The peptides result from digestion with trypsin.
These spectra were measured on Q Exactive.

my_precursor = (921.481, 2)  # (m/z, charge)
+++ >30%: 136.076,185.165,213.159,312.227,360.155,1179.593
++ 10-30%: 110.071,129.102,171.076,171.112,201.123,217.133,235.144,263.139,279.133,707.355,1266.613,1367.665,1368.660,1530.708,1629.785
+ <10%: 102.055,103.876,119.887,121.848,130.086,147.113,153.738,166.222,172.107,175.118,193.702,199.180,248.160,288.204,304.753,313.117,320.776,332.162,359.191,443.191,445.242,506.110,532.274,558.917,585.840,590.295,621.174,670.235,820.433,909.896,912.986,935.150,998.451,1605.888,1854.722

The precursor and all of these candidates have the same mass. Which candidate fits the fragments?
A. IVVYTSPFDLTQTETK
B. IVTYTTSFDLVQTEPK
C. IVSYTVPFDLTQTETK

A; IVVYTSPFDLTQTETK. The number of matched b and y ions is 12 for A, 3 for B and 8 for C.

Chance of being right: 0.99
Fragment assignments: y1 at 147.113, y2 at 248.160, y6 at 707.355, y7 at 820.433, y10 at 1179.593, y10^2 at 590.295, y11 at 1266.613, y12 at 1367.665, y13 at 1530.708, y14 at 1629.785, b2 at 213.159, b3 at 312.227, y1-18 at 129.102, y1-17 at 130.086, y3-18 at 359.191, a2 at 185.165, int. VY-28 at 235.144, int. VY at 263.139, int. SPF at 332.162, int. PFD at 360.155, immonium E at 102.055, immonium Y at 136.076, y12 isotope at 1368.660